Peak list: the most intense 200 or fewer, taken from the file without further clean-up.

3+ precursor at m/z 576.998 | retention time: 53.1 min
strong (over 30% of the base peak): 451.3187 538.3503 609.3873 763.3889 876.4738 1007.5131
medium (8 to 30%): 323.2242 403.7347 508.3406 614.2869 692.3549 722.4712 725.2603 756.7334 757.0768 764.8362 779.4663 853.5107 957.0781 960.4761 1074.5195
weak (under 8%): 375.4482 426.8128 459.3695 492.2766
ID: (tmtpro)-DGNTALMIASK(tmtpro) [99%]
PTMs: a TMTpro tag on the N-terminus and a TMTpro tag on K11; Calculated monoisotopic mass: 1727.9737 Da; Share of listed intensity explained: 74%; Cleavages seen: 7 of 10; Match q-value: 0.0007; Source protein: Kinase D-interacting substrate of 220 kDa (KIDINS220, Q9ULH0); Protein positions: 235-245; Protein's organism: Homo sapiens
Fragment annotation:
y1+	451.3187
y2+	538.3503
y3+	609.3873
y4+	722.4712
y5+	853.5107
b4+	692.3549
b5+	763.3889
b6+	876.4738
b7+	1007.5131

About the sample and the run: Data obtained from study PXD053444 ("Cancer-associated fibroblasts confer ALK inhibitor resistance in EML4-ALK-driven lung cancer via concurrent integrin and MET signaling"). The origin of the sample is Homo sapiens. Conditions of this sample: run type: fraction series; extract: whole proteome (no phospho-enrichment); tmt channels: vehicle (DMSO) or ALK inhibitor (AL1), monoculture or coculture with fibroblasts, 4 replicates each; fraction: 17. The protease used was trypsin. Data acquired on Q Exactive.